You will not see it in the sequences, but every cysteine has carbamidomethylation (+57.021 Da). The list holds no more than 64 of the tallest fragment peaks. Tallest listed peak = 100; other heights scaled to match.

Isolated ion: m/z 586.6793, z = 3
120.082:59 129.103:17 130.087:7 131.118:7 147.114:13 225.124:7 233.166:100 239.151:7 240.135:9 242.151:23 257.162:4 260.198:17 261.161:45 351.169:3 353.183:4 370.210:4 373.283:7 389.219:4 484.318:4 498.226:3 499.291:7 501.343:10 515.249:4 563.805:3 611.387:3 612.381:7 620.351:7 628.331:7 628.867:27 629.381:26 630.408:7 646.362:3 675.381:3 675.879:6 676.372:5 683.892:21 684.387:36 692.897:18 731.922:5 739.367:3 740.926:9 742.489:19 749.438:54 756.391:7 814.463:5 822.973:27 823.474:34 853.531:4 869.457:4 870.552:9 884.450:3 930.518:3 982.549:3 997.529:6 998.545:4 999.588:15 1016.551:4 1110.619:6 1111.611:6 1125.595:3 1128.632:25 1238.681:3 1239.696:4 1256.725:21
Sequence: LFIQKEEQLQQILK (confident)
Modified residues: none
Chemical formula: C81H136N20O23
Source protein: CDK-activating kinase assembly factor MAT1 (MNAT1, P51948)
Residues: 163-176
Interpreted peaks: 233.166 is a2, 120.082 is Imm-F, 749.438 is y12²⁺, 261.161 is b2, 684.387 is y11-NH3²⁺, 823.474 is y13²⁺ isotope, 822.973 is y13²⁺, 628.867 is y10²⁺, 1128.632 is y9, 242.151 is internal IQ, 683.892 is y11-H2O²⁺, 1256.725 is y10, 742.489 is y6, 692.897 is y11²⁺, 260.198 is y2, 129.103 is y1-H2O, 999.588 is y8, 147.114 is y1, 501.343 is y4, 740.926 is y12-NH3²⁺, 870.552 is y7, 130.087 is y1-NH3, 373.283 is y3, 499.291 is internal IQKE, 1111.611 is b9-H2O, 1110.619 is y9-H2O, 814.463 is y13-NH3²⁺, 370.210 is internal QLQ, 1016.551 is b8, 257.162 is internal QK, 389.219 is internal FIQ, 484.318 is y4-NH3, 515.249 is internal QKEE, 998.545 is b8-H2O

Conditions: The sample is from Homo sapiens. Digestion enzyme: trypsin. Peptides were fragmented with HCD.